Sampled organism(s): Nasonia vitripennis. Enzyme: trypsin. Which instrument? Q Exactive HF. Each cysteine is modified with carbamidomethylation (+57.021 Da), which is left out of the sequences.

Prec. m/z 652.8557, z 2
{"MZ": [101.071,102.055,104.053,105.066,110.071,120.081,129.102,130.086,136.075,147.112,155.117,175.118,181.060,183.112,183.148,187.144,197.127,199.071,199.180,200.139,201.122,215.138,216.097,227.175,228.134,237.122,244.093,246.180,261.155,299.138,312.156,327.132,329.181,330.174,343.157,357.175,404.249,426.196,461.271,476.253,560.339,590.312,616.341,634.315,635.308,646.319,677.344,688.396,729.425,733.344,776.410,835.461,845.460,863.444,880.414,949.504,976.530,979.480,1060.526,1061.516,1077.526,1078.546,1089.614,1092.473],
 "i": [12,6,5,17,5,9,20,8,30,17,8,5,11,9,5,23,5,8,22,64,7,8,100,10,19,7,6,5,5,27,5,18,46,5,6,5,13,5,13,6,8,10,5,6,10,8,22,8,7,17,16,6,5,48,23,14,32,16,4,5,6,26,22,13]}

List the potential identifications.
SQLLSVSADGTVK
Confidence: very strong

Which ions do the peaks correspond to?
101.07 [imm(Q)], 129.10 [y1-18], 130.09 [y1-17], 147.11 [y1], 199.07 [b2-17], 216.10 [b2], 244.09 [internal ADG], 246.18 [y2], 312.16 [b3-17], 329.18 [b3], 330.17 [y7-18^2], 404.25 [y4], 590.31 [y6], 677.34 [y7], 776.41 [y8], 863.44 [y9], 976.53 [y10], 1089.61 [y11]
Likely also present: NIENFQVTNVK (2+), giving 228.13 [b2], 357.18 [b3], 461.27 [y4], 560.34 [y5], 688.40 [y6], 835.46 [y7], 949.50 [y8], 1078.55 [y9]